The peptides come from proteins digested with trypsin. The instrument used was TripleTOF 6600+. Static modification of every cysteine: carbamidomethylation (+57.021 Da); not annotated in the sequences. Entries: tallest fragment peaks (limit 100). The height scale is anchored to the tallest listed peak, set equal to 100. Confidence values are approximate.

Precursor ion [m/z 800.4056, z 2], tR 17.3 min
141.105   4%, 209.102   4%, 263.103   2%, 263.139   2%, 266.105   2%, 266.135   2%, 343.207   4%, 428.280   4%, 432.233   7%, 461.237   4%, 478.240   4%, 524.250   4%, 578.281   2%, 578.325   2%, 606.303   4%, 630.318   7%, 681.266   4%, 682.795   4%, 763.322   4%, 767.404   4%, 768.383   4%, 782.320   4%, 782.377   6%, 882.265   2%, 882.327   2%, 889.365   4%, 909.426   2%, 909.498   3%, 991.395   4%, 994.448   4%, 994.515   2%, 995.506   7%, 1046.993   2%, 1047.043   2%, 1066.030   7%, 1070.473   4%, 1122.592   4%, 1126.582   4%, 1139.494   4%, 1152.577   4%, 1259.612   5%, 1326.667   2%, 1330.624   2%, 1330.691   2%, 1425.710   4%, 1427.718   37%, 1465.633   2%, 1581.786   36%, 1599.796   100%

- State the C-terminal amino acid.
  That is arginine (R).

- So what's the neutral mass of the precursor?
  Neutral mass: 1598.797 Da; formula: (m/z − 1.00728) × 2.

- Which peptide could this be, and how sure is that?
  ATPAHQGGIYGVSWR
Estimated confidence: 99%

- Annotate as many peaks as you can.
  478.24: b5; 606.30: b6; 630.32: y11 2+; 994.52: y9; 1152.58: b12; 1259.61: y11; 1330.69: y12; 1425.71: b14; 1427.72: y13; 1599.80: parent

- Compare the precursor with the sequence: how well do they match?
  m/z (calc) = 800.4050; error = +0.8 ppm.

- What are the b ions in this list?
  b5, b6, b12 and b14.

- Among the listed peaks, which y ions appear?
  y9, y11, y12 and y13.

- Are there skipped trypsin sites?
  None were missed.